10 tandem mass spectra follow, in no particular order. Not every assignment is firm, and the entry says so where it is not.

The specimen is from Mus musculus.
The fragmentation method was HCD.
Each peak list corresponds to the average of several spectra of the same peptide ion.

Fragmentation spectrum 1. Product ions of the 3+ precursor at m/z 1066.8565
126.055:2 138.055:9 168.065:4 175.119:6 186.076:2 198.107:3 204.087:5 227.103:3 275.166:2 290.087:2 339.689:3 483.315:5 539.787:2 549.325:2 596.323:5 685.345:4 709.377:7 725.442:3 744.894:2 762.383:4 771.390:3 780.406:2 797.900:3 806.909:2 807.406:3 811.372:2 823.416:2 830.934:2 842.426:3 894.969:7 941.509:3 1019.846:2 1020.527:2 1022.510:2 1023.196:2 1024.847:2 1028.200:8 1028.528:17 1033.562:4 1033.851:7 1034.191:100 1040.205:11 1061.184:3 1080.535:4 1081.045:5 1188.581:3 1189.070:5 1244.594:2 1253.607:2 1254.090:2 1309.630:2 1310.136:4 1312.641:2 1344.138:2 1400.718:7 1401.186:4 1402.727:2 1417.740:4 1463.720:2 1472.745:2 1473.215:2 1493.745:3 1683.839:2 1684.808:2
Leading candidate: (+144.10)-RLS(+79.97)LESEGANEGATAAPELSALEEAFRR (prob. 98%)
Modified residues: an iTRAQ 4-plex tag on the N-terminus and phosphorylation on S3
Formula: C129[13C]3H217N39[15N]O50P
Annotation: y1+ 175.119; y4+ 549.325; y4++ 275.166; y5++ 339.689; y6+ 807.406; y9++ 539.787; y10++ 596.323; y12+ 1417.740; y12++ 709.377; y13++ 744.894; y14++ 780.406; y15++ 830.934; y17++ 894.969; y21++ 1080.535; y23++ 1188.581; y25++ 1309.630; b5+ 823.416; y12-NH3+ 1400.718; y24-NH3++ 1244.594; y26-H3PO4++ 1344.138; b3-H3PO4+ 483.315; b5-H3PO4+ 725.442; b7-H3PO4+ 941.509; b11-H3PO4+ 1312.641; b12-H3PO4++ 685.345; b14-H3PO4++ 771.390; b14-H2O++ 811.372; b15-H3PO4++ 806.909; b16-H3PO4+ 1683.839; b16-H3PO4++ 842.426; b27-H3PO4++ 1463.720; prec-H3PO4+++ 1034.191; prec-NH3+++ 1061.184; internal PE 227.103; y21++ isotope 1081.045; y23++ isotope 1189.070; y25++ isotope 1310.136

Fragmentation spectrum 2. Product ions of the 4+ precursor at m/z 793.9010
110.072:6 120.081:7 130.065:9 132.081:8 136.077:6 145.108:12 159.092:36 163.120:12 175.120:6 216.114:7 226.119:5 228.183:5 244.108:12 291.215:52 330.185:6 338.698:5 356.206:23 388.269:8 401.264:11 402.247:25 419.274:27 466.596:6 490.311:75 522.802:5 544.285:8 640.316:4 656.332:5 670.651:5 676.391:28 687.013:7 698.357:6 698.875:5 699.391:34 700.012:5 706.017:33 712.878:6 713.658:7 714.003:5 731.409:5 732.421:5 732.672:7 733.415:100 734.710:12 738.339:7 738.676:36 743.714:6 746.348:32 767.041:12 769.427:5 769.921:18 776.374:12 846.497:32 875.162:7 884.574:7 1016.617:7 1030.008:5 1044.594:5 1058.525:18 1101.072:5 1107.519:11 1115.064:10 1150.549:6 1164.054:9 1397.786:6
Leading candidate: (+144.10)-AAGAELK(+144.10)DRQS(+79.97)PSTC(+57.02)SEGLLGWAQK(+144.10) (prob. 85%)
Modified residues: an iTRAQ 4-plex tag on the N-terminus, an iTRAQ 4-plex tag on K7, phosphorylation on S11, carbamidomethylation on C15 and an iTRAQ 4-plex tag on K25
Formula: C124[13C]9H219N37[15N]3O45PS
Annotation: y1+ 291.215; y2+ 419.274; y3+ 490.311; y4+ 676.391; y4++ 338.698; y5+ 733.415; y6+ 846.497; b5+ 544.285; b8+ 1044.594; b8++ 522.802; b18++ 1107.519; b18+++ 738.676; b19++ 1164.054; b19+++ 776.374; y2-H2O+ 401.264; y2-NH3+ 402.247; y4-NH3++ 330.185; b11-H3PO4+ 1397.786; b11-H3PO4++ 699.391; b17-H3PO4++ 1030.008; b18-H3PO4++ 1058.525; b19-H3PO4++ 1115.064; internal GW-CO 216.114; internal GW 244.108; immonium W 159.092; intact tag 145.108

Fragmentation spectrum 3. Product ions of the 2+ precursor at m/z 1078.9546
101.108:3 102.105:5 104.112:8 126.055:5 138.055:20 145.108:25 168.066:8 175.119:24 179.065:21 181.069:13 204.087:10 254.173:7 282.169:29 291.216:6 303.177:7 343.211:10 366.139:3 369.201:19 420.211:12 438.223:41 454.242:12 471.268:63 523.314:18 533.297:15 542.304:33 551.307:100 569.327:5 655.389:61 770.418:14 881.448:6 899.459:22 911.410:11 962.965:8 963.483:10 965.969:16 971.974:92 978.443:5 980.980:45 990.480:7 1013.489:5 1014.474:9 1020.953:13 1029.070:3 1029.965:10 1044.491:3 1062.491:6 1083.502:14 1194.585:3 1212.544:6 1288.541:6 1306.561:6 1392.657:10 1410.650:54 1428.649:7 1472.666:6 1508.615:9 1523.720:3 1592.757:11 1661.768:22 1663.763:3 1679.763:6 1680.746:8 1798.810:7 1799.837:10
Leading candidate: (+144.10)-HSS(+79.97)LPTES(+79.97)DEDIAPAQR (prob. 95%)
Modified residues: an iTRAQ 4-plex tag on the N-terminus, phosphorylation on S3 and phosphorylation on S8
Formula: C80[13C]3H135N24[15N]O38P2
Annotation: y1+ 175.119; y2+ 303.177; y4+ 471.268; y5+ 542.304; y6+ 655.389; y7+ 770.418; y8+ 899.459; y13+ 1508.615; b1+ 282.169; b2+ 369.201; y4-NH3+ 454.242; y8-H2O+ 881.448; y10-H3PO4+ 1083.502; y11-H3PO4+ 1212.544; y13-H3PO4+ 1410.650; b3-H3PO4+ 438.223; b4-H3PO4+ 551.307; a1+ 254.173; prec-H3PO4++ 1029.965; intact tag 145.108

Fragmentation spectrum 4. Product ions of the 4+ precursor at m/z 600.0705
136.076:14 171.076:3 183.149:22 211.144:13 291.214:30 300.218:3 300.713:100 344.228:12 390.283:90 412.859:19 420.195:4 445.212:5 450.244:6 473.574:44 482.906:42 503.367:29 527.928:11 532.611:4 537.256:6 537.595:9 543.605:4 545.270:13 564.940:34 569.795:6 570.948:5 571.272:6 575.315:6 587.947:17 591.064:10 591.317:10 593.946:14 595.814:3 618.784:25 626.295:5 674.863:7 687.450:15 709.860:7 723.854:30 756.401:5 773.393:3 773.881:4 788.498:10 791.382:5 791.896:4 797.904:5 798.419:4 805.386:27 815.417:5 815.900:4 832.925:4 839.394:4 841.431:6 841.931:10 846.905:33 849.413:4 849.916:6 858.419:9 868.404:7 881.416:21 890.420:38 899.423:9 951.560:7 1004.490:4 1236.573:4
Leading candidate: (+144.10)-RSS(+79.97)QGVLHM(+15.99)PLYTSPIVK(+144.10) (prob. 55%); (+144.10)-RS(+79.97)SQGVLHM(+15.99)PLYTSPIVK(+144.10) (prob. 45%)
These differ only in where the modification sits.
Annotation for the leading candidate: y1+ 291.214; y2+ 390.283; y3+ 503.367; y4++ 300.713; y5+ 687.450; y5++ 344.228; y6+ 788.498; y7+ 951.560; b6+ 839.394; b6++ 420.195; b8++ 545.270; b9+ 1236.573; b9++ 618.784; b9+++ 412.859; b10+++ 445.212; b11++ 723.854; b11+++ 482.906; b12++ 805.386; b12+++ 537.256; b13+++ 570.948; b14++ 899.423; b16++ 1004.490; b9-H3PO4++ 569.795; b11-H3PO4++ 674.863; b12-H3PO4++ 756.401; b13-H2O++ 846.905; b14-H2O++ 890.420; prec-NH3++++ 595.814; internal PL-CO 183.149; internal PL 211.144; immonium Y 136.076; b12+++ isotope 537.595

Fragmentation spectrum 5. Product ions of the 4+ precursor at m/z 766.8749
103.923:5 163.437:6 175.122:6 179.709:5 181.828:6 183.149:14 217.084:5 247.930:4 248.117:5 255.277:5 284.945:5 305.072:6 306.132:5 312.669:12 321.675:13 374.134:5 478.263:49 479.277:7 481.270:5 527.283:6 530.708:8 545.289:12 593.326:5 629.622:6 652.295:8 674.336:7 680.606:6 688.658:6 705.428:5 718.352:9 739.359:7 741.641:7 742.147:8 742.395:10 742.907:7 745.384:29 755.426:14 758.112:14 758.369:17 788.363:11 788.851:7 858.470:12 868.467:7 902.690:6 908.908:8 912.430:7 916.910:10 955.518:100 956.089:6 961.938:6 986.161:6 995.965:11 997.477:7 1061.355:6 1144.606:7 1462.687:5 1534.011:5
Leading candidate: (+144.10)-MAPTPIPTRS(+79.97)PSDSSTASTPIAEQIER (prob. 50%); (+144.10)-MAPTPIPTRSPS(+79.97)DSSTASTPIAEQIER (prob. 10%); (+144.10)-MAPT(+79.97)PIPTRSPSDSSTASTPIAEQIER (prob. 10%); (+144.10)-MAPTPIPT(+79.97)RSPSDSSTASTPIAEQIER (prob. 5%)
These differ only in where the modification sits.
Annotation for the leading candidate: y1+ 175.122; y5+ 674.336; y6+ 745.384; y7+ 858.470; y8+ 955.518; y8++ 478.263; b4+ 545.289; b6+ 755.426; b13++ 788.363; b4-H2O+ 527.283; b16-H2O++ 916.910; b18-H2O++ 995.965; b13++ isotope 788.851

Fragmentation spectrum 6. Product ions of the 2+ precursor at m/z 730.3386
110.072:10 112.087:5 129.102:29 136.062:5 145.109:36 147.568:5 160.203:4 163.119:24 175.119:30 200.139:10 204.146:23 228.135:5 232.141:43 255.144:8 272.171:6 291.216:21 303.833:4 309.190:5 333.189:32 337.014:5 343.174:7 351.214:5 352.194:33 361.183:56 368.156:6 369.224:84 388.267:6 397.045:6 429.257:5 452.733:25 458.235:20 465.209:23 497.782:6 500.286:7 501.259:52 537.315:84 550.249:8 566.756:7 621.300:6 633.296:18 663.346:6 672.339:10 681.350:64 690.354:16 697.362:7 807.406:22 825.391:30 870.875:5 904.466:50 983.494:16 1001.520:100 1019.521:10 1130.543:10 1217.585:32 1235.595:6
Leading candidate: (+144.10)-SEPPGSGS(+79.97)PAPPR (prob. 85%); (+144.10)-SEPPGS(+79.97)GSPAPPR (prob. 15%)
These differ only in where the modification sits.
Modified residues: an iTRAQ 4-plex tag on the N-terminus and phosphorylation on S8
Formula: C56[13C]3H95N17[15N]O23P
Annotation for the leading candidate: y1+ 175.119; y2+ 272.171; y3+ 369.224; y5+ 537.315; y11++ 550.249; b1+ 232.141; b2+ 361.183; b3+ 458.235; y2-NH3+ 255.144; y3-H2O+ 351.214; y3-NH3+ 352.194; y9-H3PO4+ 807.406; y10-H3PO4+ 904.466; y10-H3PO4++ 452.733; y11-H3PO4+ 1001.520; y11-H3PO4++ 501.259; b2-H2O+ 343.174; b8-H3PO4+ 825.391; a1+ 204.146; a2+ 333.189; prec-H3PO4++ 681.350; immonium R-NH3 112.087; intact tag 145.109

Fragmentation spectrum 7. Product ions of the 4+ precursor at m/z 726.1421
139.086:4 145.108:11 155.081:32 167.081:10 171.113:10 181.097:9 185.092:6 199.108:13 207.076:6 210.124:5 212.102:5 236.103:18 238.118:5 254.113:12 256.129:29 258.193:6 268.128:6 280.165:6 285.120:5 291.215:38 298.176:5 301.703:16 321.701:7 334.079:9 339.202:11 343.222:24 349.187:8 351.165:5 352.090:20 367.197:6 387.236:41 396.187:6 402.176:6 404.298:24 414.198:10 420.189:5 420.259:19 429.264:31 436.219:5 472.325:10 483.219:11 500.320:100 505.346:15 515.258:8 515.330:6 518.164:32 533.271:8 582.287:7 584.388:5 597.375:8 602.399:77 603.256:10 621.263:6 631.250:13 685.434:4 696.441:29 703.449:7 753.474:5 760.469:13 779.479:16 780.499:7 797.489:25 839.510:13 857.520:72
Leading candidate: (+144.10)-IEIPVTPTSQSVPSS(+79.97)PSIPGTPTLK(+144.10) (prob. 40%); (+144.10)-IEIPVTPTS(+79.97)QSVPSSPSIPGTPTLK(+144.10) (prob. 15%); (+144.10)-IEIPVTPTSQS(+79.97)VPSSPSIPGTPTLK(+144.10) (prob. 15%); (+144.10)-IEIPVTPTSQSVPSSPS(+79.97)IPGTPTLK(+144.10) (prob. 10%)
These differ only in where the modification sits.
Annotation for the leading candidate: y1+ 291.215; y2+ 404.298; y3+ 505.346; y4+ 602.399; y4++ 301.703; y5+ 703.449; y6+ 760.469; y7+ 857.520; y7++ 429.264; b1+ 258.193; b2+ 387.236; b3+ 500.320; b4+ 597.375; b5+ 696.441; b6+ 797.489; y4-H2O+ 584.388; y5-H2O+ 685.434; y5-H2O++ 343.222; y7-H2O+ 839.510; y7-H2O++ 420.259; b6-H2O+ 779.479; a3+ 472.325; internal PG 155.081; internal PS-H2O 167.081; internal TP-CO 171.113; internal TP-H2O 181.097; internal PS 185.092; internal TP 199.108; internal PGT-H2O 238.118; internal PGT 256.129; internal PVT-H2O 280.165; internal PVT 298.176; internal PSS(+79.97)-H2O 334.079; internal PSS(+79.97) 352.090; internal PTSQ 414.198; intact tag 145.108

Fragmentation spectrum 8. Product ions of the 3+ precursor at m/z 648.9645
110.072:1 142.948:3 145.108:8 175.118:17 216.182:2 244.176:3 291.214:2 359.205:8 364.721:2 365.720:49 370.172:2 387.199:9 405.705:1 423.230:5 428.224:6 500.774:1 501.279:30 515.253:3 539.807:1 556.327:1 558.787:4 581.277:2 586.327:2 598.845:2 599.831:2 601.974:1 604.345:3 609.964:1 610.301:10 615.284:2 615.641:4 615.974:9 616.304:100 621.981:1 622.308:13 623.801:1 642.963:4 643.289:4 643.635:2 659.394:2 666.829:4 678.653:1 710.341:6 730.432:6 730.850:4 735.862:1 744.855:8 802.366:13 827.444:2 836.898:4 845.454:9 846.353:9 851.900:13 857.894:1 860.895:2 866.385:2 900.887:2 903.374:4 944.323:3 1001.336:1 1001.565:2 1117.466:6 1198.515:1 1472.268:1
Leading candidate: (+144.10)-VDS(+79.97)SSEDGVDAK(+144.10)PDR (prob. 95%)
Modified residues: an iTRAQ 4-plex tag on the N-terminus, phosphorylation on S3 and an iTRAQ 4-plex tag on K12
Formula: C70[13C]6H126N21[15N]2O34P
Annotation: y1+ 175.118; y3+ 387.199; y4+ 659.394; y5+ 730.432; y5++ 365.720; y6+ 845.454; y6++ 423.230; y8+ 1001.565; y8++ 501.279; y9++ 558.787; y11++ 666.829; y12++ 710.341; b1+ 244.176; b2+ 359.205; b7+ 944.323; b8+ 1001.336; y3-NH3+ 370.172; y6-H2O+ 827.444; y13-H3PO4++ 744.855; y14-H3PO4++ 802.366; b3-H3PO4+ 428.224; b4-H3PO4+ 515.253; b7-H3PO4+ 846.353; b8-H3PO4+ 903.374; b10-H3PO4+ 1117.466; b12-H3PO4++ 730.850; b14-H3PO4++ 836.898; a1+ 216.182; prec-H3PO4+++ 616.304; prec-H2O+++ 642.963; prec-NH3+++ 643.289; internal DAK(+144.10)P 556.327; intact tag 145.108; prec-NH3+++ isotope 643.635

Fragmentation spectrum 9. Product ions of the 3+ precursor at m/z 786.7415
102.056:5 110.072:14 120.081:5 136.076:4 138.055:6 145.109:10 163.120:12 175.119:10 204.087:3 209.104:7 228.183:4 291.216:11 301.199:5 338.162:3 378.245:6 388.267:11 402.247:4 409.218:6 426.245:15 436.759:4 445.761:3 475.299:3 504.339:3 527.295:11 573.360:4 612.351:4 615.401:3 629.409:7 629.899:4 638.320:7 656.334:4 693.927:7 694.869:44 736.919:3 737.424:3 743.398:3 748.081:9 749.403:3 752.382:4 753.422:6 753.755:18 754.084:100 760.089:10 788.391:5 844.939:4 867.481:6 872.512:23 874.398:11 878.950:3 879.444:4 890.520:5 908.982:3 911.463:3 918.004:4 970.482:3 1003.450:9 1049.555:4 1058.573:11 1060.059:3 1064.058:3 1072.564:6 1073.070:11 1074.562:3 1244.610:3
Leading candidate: (+144.10)-SK(+144.10)S(+79.97)LADIK(+144.10)ESMETPPGR (prob. 95%)
Modified residues: an iTRAQ 4-plex tag on the N-terminus, an iTRAQ 4-plex tag on K2, phosphorylation on S3 and an iTRAQ 4-plex tag on K8
Formula: C89[13C]9H169N25[15N]3O34PS
Annotation: y1+ 175.119; y4+ 426.245; y5+ 527.295; y6+ 656.334; y8+ 874.398; y9+ 1003.450; y10++ 638.320; y11++ 694.869; y12++ 752.382; b2+ 504.339; b6+ 970.482; y4-NH3+ 409.218; y15-H3PO4++ 878.950; b3-H3PO4+ 573.360; b6-H3PO4+ 872.512; b6-H3PO4++ 436.759; b9-H3PO4++ 693.927; b12-H3PO4++ 867.481; b13-H3PO4++ 918.004; prec-H3PO4+++ 754.084; internal K(+144.10)E 402.247; immonium E 102.056; intact tag 145.109; y15-H3PO4++ isotope 879.444

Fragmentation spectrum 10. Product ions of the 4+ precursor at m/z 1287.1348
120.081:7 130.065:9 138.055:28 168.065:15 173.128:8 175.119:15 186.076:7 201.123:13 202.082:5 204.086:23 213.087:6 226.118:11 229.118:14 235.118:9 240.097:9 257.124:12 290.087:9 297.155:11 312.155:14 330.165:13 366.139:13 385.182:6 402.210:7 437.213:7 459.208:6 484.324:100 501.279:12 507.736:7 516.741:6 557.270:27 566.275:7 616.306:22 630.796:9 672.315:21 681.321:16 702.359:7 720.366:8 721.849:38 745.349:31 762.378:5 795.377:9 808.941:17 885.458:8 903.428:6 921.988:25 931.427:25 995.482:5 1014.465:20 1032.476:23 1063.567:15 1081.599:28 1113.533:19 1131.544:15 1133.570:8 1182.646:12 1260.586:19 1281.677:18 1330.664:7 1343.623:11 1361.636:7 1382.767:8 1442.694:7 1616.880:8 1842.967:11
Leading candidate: (+144.10)-EQVDEWTVETVEVVNSLQQQPQAAS(+79.97)PSVPEPHSLTPVAQSDPLVR (prob. 85%)
Modified residues: an iTRAQ 4-plex tag on the N-terminus and phosphorylation on S25
Formula: C218[13C]3H351N59[15N]O79P
Annotation: y1+ 175.119; y4+ 484.324; y10+ 1081.599; y11+ 1182.646; y13+ 1382.767; y15+ 1616.880; y15++ 808.941; y17+ 1842.967; y17++ 921.988; y20++ 1063.567; y25++ 1330.664; b2+ 402.210; b3+ 501.279; b4+ 616.306; b5+ 745.349; b6+ 931.427; b7+ 1032.476; b8+ 1131.544; b9+ 1260.586; b10+ 1361.636; y25-H3PO4++ 1281.677; b2-NH3+ 385.182; b7-H2O+ 1014.465; b8-H2O+ 1113.533; b10-H2O+ 1343.623; b11-H2O+ 1442.694; a6+ 903.428; internal TV-CO 173.128; internal TV 201.123; internal NS 202.082; internal DP 213.087; internal QP 226.118; internal VE 229.118; internal PH 235.118; internal QQ 257.124; internal PQA 297.155; internal TVE-H2O 312.155; internal TVE 330.165; internal ETVE 459.208